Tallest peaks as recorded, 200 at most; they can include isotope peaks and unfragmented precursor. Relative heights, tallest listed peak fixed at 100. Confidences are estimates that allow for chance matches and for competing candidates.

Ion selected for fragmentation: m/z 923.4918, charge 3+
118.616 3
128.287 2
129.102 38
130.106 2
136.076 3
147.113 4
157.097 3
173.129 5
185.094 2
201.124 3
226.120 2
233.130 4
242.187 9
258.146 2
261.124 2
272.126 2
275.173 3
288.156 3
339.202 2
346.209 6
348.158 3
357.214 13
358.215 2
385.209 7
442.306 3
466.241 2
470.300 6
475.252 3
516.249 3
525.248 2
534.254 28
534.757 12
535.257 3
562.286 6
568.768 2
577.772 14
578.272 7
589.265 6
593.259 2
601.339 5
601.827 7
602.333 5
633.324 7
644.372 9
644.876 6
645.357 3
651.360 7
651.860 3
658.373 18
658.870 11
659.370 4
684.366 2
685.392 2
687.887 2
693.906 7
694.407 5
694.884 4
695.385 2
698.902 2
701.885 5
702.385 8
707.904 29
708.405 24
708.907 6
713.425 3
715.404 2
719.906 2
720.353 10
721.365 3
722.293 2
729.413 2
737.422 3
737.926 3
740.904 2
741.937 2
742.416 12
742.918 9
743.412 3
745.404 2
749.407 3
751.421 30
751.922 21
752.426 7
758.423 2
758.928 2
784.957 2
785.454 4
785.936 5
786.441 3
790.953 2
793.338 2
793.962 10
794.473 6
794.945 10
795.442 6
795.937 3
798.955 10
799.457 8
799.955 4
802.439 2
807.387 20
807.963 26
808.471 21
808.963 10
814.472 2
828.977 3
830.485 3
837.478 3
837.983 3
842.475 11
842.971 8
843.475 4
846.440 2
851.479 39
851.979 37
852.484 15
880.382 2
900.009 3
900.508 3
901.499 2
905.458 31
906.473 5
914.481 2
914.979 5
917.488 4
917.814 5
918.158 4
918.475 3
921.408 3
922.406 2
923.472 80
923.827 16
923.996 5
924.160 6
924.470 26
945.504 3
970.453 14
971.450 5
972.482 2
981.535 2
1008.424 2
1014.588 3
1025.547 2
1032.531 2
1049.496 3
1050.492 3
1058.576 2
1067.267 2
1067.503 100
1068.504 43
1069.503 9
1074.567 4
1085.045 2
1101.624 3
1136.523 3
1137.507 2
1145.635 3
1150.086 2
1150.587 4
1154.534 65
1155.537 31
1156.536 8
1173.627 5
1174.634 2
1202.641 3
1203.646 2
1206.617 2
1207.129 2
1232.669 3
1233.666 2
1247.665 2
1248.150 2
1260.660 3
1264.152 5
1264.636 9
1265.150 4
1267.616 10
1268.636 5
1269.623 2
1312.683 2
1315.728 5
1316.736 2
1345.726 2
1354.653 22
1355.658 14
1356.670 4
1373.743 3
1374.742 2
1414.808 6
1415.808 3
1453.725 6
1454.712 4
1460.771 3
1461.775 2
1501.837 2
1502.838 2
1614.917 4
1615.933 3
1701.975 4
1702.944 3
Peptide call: IKDIMTKKDEIVSISPYSSASEAQK, 99%
Modifications: none; Elemental formula: C120H202N30O42S; Calculated monoisotopic mass: 2767.4314 Da; Matched intensity: 68%; Bonds covered: 21 of 24; Protein match: CBS domain Related protein (MMP0420, Q6M051); Location: 119-143; Taxon: Methanococcus maripaludis; Measured neutral mass: 2767.454 Da
Assignments: y10 1067.503, y11 1154.534, y10 isotope 1068.504, b15(2+) 851.479, y1-18 129.102, b15(2+) isotope 851.979, y11 isotope 1155.537, b13(2+) 751.421, b12(2+) 707.904, y10(2+) 534.254, b14(2+) 807.963, b12(2+) isotope 708.405, y13 1354.653, b13(2+) isotope 751.922, b14(2+) isotope 808.471, y8 807.387, b11(2+) 658.373, b15(2+) 2nd isotope 852.484, y11(2+) 577.772, y13 isotope 1355.658, y9 970.453, b3 357.214, b13-18(2+) 742.416, y10(2+) isotope 534.757, b11(2+) isotope 658.870, b15-18(2+) 842.475, y12 1267.616, b14-18(2+) 798.955, y7 720.353, y10 2nd isotope 1069.503, b2 242.187, b13-18(2+) isotope 742.918, b15-18(2+) isotope 842.971, b14-18(2+) isotope 799.457, y11 2nd isotope 1156.536, b6 702.385, internal SISP 385.209, b13(2+) 2nd isotope 752.426, b10(2+) 601.827, y11(2+) isotope 578.272, y6 633.324, b12(2+) 2nd isotope 708.907, y5 562.286, y3 346.209, y14 1453.725, b4 470.300, b12 1414.808, b5 601.339, y9 isotope 971.450, y23(2+) 1264.152, b10(2+) isotope 602.333, b11 1315.728, internal SI-28 173.129, b14-18(2+) 2nd isotope 799.955, parent-18(3+) 917.488, b15-18(2+) 2nd isotope 843.475, b11(2+) 2nd isotope 659.370, y13 2nd isotope 1356.670, y1 147.113, internal PY-28 233.130, b14 1614.917, y21(2+) isotope 1150.587, internal SI 201.124, b12 isotope 1415.808, b16(2+) 900.009, b14 isotope 1615.933, b16(2+) isotope 900.508, y10-18 1049.496, Y immonium 136.076, y4 475.252, b10 1202.641, y11-18 1136.523, y10(2+) 2nd isotope 535.257, a4 442.306, internal SPY 348.158, y2 275.173, y10-18 isotope 1050.492, internal SP-28 157.097, b7 830.485, internal SIS 288.156, b11 isotope 1316.736, y22(2+) 1206.617, b13 1501.837, y22(2+) isotope 1207.129, internal PY 261.124, internal SP 185.094, y2-17 258.146, y21(2+) 1150.086, b17(2+) 981.535, internal PYSSAS 593.259, y10-18(2+) 525.248, b10 isotope 1203.646, b13 isotope 1502.838, y1-18 isotope 130.106, b12-18(2+) 698.902, y11-18(2+) 568.768, b3-18 339.202, b3 isotope 358.215, y11-17 1137.507

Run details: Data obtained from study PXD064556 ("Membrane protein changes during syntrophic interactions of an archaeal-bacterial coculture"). Organisms in this study: Nitratidesulfovibrio vulgaris str. Hildenborough and Methanococcus maripaludis S2. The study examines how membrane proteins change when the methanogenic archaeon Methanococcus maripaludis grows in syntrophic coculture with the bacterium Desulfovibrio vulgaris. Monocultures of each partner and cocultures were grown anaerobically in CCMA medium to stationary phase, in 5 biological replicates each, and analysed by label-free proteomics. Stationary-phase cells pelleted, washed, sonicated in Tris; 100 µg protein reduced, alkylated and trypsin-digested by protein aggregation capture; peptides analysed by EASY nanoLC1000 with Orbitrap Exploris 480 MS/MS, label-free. The digestion used trypsin. Mass spectrometer Orbitrap Exploris 480, fragmentation HCD.